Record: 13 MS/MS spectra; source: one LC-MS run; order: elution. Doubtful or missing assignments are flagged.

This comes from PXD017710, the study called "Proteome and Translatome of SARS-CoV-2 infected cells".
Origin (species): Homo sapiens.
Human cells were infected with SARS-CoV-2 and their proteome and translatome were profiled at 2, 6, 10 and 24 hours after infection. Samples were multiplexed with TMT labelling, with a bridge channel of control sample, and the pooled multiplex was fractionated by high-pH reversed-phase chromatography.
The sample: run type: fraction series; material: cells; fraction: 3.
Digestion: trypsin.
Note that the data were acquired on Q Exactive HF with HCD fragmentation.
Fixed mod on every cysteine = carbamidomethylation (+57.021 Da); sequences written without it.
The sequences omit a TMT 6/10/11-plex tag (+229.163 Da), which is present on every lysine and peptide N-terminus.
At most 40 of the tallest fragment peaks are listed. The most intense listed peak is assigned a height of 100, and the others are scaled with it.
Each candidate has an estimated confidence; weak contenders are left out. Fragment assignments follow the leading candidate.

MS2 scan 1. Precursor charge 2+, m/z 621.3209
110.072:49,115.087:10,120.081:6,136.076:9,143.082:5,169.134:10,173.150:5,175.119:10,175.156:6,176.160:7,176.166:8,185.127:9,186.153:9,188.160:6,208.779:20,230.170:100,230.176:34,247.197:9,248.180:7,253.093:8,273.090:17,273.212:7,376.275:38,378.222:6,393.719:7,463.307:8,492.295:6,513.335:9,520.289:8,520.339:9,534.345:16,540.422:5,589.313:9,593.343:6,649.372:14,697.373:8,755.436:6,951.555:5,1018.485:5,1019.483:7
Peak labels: none made
Peptide call: no peptide assigned

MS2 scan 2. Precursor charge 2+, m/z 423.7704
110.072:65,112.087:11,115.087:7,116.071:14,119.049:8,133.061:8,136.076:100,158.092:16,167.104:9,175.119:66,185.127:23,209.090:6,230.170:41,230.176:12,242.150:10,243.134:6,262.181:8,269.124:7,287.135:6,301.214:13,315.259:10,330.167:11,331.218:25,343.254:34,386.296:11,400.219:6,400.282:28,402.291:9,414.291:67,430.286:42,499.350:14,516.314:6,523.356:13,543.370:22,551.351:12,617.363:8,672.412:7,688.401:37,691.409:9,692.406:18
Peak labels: none made
Peptide call: unknown

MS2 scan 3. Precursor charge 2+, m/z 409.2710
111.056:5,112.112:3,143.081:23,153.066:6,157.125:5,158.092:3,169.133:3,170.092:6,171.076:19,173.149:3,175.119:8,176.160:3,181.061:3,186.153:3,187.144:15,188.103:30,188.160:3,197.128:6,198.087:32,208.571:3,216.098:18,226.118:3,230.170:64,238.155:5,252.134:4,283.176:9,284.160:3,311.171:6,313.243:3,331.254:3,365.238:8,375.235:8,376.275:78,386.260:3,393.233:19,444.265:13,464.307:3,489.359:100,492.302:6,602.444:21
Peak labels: none made
Peptide call: no peptide assigned

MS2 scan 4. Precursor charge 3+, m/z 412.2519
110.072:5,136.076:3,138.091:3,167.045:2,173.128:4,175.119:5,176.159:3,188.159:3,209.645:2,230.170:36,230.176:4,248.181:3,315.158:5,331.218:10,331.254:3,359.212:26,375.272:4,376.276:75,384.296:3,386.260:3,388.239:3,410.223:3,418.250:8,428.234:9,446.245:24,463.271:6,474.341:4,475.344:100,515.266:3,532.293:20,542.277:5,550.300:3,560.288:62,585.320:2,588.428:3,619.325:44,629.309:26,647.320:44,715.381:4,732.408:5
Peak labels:
ion	m/z
tag ion	230.170
a(1)	331.218
b(1)	359.212
y(1)	376.276
a(2)	418.250
b(2)-H2O	428.234
b(2)	446.245
y(2)	475.344
a(3)	532.293
b(3)-H2O	542.277
b(3)	560.288
y(3)	588.428
a(4)	619.325
b(4)-H2O	629.309
b(4)	647.320
Peptide call: ESNSIVK
Confidence: highly likely, 90%

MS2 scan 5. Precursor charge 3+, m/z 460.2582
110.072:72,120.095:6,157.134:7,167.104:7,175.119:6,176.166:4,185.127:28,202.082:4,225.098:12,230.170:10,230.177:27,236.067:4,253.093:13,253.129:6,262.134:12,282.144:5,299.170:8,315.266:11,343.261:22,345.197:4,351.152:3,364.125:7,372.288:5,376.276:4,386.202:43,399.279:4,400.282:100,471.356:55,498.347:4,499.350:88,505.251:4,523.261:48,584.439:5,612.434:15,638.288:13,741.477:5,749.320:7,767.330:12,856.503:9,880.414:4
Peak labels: none made
Peptide call: none found

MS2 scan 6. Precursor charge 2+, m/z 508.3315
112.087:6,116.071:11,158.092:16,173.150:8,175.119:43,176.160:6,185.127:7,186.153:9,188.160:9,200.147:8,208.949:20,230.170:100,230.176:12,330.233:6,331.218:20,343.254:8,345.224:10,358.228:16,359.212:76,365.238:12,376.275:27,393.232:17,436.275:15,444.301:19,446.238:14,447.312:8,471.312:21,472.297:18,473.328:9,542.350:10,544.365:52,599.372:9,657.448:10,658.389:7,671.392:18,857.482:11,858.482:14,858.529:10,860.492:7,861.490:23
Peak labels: none made
Peptide call: none found

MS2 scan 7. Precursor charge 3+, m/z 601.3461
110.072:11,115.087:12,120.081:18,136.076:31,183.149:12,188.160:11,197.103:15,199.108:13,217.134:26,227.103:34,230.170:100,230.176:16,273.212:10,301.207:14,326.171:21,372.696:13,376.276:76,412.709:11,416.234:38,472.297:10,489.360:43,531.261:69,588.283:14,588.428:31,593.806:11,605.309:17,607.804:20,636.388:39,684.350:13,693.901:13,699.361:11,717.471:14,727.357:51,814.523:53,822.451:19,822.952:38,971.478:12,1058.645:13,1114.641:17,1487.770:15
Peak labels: none made
Peptide call: unassigned

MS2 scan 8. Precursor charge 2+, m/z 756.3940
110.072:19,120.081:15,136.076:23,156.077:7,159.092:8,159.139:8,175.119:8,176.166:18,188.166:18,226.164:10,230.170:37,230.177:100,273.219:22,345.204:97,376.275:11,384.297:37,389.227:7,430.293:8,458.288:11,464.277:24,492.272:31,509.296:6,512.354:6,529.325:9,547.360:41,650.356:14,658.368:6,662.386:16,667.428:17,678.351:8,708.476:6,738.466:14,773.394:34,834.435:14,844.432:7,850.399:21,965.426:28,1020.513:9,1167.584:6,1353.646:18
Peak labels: none made
Peptide call: no peptide assigned

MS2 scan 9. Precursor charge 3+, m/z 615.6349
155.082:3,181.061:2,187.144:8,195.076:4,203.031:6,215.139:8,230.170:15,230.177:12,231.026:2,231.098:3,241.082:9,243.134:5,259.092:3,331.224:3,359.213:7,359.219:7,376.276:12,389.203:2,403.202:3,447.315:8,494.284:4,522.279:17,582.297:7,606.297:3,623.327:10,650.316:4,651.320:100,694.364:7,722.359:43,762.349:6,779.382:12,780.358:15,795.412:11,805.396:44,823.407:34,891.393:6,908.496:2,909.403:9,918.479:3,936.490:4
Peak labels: none made
Peptide call: none found

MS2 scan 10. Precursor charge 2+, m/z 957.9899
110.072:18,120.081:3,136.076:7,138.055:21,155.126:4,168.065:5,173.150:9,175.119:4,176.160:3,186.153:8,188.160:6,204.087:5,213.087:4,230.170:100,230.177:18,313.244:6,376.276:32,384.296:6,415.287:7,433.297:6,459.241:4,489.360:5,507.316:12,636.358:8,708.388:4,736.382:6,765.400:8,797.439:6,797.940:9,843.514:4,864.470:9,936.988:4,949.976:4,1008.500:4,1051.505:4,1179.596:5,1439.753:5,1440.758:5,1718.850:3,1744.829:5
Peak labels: none made
Peptide call: no peptide assigned

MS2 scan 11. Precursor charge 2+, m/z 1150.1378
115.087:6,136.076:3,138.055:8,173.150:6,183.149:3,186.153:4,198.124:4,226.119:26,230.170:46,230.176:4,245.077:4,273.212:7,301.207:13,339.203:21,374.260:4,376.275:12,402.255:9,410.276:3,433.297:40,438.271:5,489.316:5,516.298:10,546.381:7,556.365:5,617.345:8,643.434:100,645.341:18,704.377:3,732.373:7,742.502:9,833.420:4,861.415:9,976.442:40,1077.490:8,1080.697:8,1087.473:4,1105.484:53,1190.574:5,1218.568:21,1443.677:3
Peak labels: none made
Peptide call: no reliable match

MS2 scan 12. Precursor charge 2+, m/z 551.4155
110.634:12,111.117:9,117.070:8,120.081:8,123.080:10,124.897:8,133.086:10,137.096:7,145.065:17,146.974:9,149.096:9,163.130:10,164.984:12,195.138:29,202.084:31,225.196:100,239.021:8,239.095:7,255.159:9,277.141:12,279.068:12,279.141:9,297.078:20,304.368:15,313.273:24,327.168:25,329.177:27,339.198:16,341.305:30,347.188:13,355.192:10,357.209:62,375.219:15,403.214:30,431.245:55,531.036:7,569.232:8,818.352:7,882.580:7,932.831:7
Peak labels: none made
Peptide call: no peptide assigned

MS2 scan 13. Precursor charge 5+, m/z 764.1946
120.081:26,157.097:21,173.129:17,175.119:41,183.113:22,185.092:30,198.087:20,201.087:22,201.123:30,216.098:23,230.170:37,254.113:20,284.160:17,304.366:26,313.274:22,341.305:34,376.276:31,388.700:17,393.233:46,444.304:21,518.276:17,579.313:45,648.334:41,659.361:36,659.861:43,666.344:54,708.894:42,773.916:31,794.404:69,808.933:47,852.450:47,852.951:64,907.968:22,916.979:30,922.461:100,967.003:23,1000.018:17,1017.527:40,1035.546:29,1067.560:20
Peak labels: none made
Peptide call: no peptide assigned
A peptide near this m/z would explain some peaks: YWSQQIEESTTVVTTQSAEVGAAETTLTELRR/5 at m/z 763.59, with y(1) 175.119, y(3) 444.304, b(2) 579.313, b(3) 666.344, b(4) 794.404, b(5) 922.461, b(6) 1035.546